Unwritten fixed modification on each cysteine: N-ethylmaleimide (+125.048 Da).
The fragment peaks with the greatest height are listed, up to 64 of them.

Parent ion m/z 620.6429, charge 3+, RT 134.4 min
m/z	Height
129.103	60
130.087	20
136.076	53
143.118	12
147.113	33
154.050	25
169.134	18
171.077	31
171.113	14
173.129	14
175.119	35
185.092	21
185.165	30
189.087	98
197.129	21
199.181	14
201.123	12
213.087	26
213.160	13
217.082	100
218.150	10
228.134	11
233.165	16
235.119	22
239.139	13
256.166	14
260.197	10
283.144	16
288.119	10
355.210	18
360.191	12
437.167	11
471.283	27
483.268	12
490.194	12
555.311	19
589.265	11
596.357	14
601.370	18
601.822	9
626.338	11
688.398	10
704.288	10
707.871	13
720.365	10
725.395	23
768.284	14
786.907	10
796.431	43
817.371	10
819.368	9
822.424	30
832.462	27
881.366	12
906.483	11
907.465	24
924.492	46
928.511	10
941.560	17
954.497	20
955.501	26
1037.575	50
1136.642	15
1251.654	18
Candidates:
#1 SEAGTYDVIQAEIQHAK (99%)
Modified residues: none; Elemental formula: C80H126N22O29; Error: +0.4 ppm; Explained intensity: 55%; Bonds covered: 14 of 16; Residues whose order the peaks leave open: S1-E2, G4-T5
Identified fragments: y1+ 147.11, y2+ 218.15, y3+ 355.21, y4+ 483.27, y5+ 596.36, y6+ 725.40, y7+ 796.43, y8+ 924.49, y9+ 1037.58, y10+ 1136.64, y11++ 626.34, y12++ 707.87, y14++ 786.91, y15++ 822.42, b2+ 217.08, b3+ 288.12, y1-H2O+ 129.10, y1-NH3+ 130.09, y2-NH3+ 201.12, y8-H2O+ 906.48, y8-NH3+ 907.47, a2+ 189.09, internal VI-CO 185.17, internal VI 213.16, internal GTYD 437.17, imm(Y) 136.08

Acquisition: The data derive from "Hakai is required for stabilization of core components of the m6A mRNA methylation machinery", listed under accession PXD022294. Sample organism: Drosophila melanogaster. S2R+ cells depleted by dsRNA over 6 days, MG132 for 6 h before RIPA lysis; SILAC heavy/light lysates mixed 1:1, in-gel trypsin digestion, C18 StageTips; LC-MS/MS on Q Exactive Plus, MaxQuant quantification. Sample conditions: strain: S2R+; material: cells; genotype: control knockdown (lacZ dsRNA). enzyme=trypsin. The instrument in this experiment was Q Exactive Plus; ions were fragmented by HCD.